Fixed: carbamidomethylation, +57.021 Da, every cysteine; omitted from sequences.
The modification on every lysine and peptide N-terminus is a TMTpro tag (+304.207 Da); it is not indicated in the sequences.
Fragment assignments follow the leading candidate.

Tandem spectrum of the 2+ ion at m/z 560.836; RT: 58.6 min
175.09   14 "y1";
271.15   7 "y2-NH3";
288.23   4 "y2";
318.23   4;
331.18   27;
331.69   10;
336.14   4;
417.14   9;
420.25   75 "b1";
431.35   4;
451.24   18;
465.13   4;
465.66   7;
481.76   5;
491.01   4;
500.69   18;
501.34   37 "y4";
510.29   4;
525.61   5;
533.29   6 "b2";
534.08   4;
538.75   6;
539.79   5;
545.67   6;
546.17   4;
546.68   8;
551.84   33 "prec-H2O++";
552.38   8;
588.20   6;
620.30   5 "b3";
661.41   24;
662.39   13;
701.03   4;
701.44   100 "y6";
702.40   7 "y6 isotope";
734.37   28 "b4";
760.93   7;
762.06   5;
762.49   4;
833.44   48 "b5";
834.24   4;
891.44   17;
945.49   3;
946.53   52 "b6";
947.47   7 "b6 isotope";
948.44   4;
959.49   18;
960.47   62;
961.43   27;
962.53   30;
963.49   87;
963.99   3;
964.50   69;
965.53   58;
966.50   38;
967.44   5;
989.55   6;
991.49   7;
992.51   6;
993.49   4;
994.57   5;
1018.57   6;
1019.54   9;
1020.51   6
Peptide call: DISNVIR 65%; or DISNVLR 30%
The I/L forms fit the peaks equally well.

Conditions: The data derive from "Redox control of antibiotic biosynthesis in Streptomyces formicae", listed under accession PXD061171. Organism(s): Streptomyces formicae. Recorded for this sample: material: whole-cell biomass; medium: SFM agar; time: 5 days growth. The proteins were cleaved with trypsin. The measurements used Orbitrap Eclipse as the mass spectrometer and CID for fragmentation. MS2 resolution: low (0.5 m/z tolerance).